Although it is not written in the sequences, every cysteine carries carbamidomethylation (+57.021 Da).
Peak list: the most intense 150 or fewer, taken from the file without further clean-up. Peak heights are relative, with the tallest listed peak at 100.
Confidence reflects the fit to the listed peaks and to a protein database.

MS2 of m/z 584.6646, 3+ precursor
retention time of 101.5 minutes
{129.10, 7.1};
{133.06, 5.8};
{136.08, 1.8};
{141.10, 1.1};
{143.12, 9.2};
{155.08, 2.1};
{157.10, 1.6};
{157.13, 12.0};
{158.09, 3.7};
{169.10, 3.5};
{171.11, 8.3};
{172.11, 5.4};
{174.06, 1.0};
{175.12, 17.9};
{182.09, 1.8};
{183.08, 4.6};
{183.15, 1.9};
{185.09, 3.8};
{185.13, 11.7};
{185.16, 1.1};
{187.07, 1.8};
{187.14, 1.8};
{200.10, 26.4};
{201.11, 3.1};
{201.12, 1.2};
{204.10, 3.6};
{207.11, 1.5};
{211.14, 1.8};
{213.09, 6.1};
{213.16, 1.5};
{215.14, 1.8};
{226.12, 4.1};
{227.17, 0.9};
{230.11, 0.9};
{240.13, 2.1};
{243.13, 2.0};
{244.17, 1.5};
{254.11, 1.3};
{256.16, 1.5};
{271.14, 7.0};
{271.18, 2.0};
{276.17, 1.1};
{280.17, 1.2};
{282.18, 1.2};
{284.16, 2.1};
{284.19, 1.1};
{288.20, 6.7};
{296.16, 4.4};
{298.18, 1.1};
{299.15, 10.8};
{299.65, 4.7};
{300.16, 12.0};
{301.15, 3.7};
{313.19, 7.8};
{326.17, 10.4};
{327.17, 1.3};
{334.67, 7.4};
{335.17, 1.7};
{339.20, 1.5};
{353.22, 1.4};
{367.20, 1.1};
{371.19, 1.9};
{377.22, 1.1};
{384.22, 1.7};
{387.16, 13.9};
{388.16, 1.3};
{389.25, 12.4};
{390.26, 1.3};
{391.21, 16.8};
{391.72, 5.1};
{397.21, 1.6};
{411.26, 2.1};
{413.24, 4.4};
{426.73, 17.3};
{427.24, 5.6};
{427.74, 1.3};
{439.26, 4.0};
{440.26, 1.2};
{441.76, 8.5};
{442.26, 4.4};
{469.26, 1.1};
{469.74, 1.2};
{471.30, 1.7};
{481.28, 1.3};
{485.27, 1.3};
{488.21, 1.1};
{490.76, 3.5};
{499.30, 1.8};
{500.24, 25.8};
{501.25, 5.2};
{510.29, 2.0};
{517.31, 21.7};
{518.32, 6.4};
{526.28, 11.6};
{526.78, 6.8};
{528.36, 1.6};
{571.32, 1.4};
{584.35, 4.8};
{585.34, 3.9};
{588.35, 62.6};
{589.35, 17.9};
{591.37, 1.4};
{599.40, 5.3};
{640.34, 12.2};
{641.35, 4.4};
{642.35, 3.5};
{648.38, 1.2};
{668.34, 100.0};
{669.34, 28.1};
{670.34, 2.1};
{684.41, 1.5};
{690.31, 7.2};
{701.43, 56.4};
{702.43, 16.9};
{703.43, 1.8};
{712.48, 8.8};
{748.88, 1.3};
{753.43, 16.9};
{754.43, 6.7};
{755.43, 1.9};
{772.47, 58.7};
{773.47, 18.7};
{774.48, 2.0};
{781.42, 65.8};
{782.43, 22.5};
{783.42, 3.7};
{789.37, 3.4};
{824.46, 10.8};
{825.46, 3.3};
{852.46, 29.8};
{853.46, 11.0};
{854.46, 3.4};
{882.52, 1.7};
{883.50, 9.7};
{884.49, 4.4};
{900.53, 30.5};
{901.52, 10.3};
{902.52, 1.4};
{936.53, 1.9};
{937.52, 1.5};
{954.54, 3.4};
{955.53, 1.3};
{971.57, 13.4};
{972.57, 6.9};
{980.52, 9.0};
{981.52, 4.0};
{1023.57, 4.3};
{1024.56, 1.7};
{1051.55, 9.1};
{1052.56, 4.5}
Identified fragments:
141.10 → PA-CO internal
157.13 → AL-CO internal
158.09 → y1-NH3
169.10 → PA internal
172.11 → AQ-CO internal
175.12 → y1
183.15 → LP-CO internal
185.13 → AL internal
187.14 → TL-CO internal
200.10 → AQ internal
201.11 → AQ internal iso1
211.14 → LP internal
215.14 → TL internal
230.11 → QT internal
256.16 → ALA internal
271.14 → AQA internal
271.18 → y2-NH3
282.18 → LPA internal
288.20 → y2
299.15 → b5++
299.65 → b5++ iso1
313.19 → LAQ internal
326.17 → DLP internal
327.17 → DLP internal iso1
334.67 → b6++
335.17 → b6++ iso1
353.22 → PALA internal
384.22 → ALAQ internal
387.16 → b3
388.16 → b3 iso1
389.25 → y3
390.26 → y3 iso1
391.21 → b7++
391.72 → b7++ iso1
397.21 → DLPA internal
426.73 → b8++
427.24 → b8++ iso1
427.74 → b8++ iso2
441.76 → y8-H2O++
442.26 → y8-H2O++ iso1
481.28 → PALAQ internal
490.76 → b9++
499.30 → y4-H2O
500.24 → b4
501.25 → b4 iso1
517.31 → y4
518.32 → y4 iso1
526.28 → b10++
526.78 → b10++ iso1
571.32 → y5-NH3
588.35 → y5
589.35 → y5 iso1
640.34 → a6
641.35 → a6 iso1
642.35 → a6 iso2
668.34 → b6
669.34 → b6 iso1
670.34 → b6 iso2
684.41 → y6-NH3
701.43 → y6
702.43 → y6 iso1
703.43 → y6 iso2
753.43 → a7
754.43 → a7 iso1
755.43 → a7 iso2
772.47 → y7
773.47 → y7 iso1
774.48 → y7 iso2
781.42 → b7
782.43 → b7 iso1
783.42 → b7 iso2
824.46 → a8
825.46 → a8 iso1
852.46 → b8
853.46 → b8 iso1
854.46 → b8 iso2
882.52 → y8-H2O
883.50 → y8-NH3
884.49 → y8-NH3 iso1
900.53 → y8
901.52 → y8 iso1
902.52 → y8 iso2
954.54 → y9-NH3
955.53 → y9-NH3 iso1
971.57 → y9
972.57 → y9 iso1
980.52 → b9
981.52 → b9 iso1
1051.55 → b10
1052.56 → b10 iso1
Ranked matches:
* RDDLPALAQALAQTLR (almost certain, 99%)
Formula: C75H130N24O24
Error: +1.7 ppm
Intensity explained: 85%
Backbone bonds with an ion: 13 of 15
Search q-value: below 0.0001
Order not fixed by the main ion series: R1-D3

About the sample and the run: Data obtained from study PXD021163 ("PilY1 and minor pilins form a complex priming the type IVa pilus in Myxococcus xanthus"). The biological source of the sample is Myxococcus xanthus DK 1622. Sample conditions: strain: DK1622 derivative. The peptides result from digestion with trypsin. Instrument | Q Exactive.